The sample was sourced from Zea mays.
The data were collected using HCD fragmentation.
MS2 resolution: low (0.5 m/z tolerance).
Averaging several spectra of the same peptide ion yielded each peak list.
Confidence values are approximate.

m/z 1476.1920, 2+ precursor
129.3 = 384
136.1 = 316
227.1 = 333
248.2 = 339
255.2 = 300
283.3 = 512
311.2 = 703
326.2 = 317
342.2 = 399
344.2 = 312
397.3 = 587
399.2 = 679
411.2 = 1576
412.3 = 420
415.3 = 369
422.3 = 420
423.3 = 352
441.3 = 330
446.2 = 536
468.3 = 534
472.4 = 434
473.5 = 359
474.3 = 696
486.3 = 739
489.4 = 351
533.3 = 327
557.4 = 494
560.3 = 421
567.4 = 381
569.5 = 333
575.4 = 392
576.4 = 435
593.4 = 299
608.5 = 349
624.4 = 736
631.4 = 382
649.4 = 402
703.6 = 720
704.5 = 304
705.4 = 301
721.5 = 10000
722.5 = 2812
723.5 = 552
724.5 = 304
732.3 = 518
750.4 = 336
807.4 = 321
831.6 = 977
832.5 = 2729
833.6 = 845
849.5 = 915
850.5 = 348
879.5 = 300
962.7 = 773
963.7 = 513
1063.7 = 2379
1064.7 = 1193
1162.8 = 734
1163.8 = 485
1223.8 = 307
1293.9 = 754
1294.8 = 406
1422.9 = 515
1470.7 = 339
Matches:
* AAASGGAYTGPEDSFFEMVTLQPGGVYTK (99%)
Theoretical neutral mass: 2950.3695 Da; Explained intensity: 68%; Backbone bonds with an ion: 16 of 28; Order taken from the database: A1-G6, P11-F16, G25-V26, T28-K29
Ion assignments: y2+ = 248.2, y3+ = 411.2, y5+ = 567.4, y6+ = 624.4, y7+ = 721.5, y8+ = 849.5, y9+ = 962.7, y10+ = 1063.7, y11+ = 1162.8, y12+ = 1293.9, y13+ = 1422.9, b6+ = 415.3, b7+ = 486.3, b8+ = 649.4, b9+ = 750.4, b10+ = 807.4, y1-H2O+ = 129.3, y7-H2O+ = 703.6, y8-H2O+ = 831.6, y8-NH3+ = 832.5, b4-H2O+ = 283.3, b6-H2O+ = 397.3, b7-H2O+ = 468.3, b8-H2O+ = 631.4, Y immonium = 136.1, y3+ isotope = 412.3, y8-NH3+ isotope = 833.6, y8+ isotope = 850.5, y9+ isotope = 963.7, y10+ isotope = 1064.7, y11+ isotope = 1163.8, y12+ isotope = 1294.8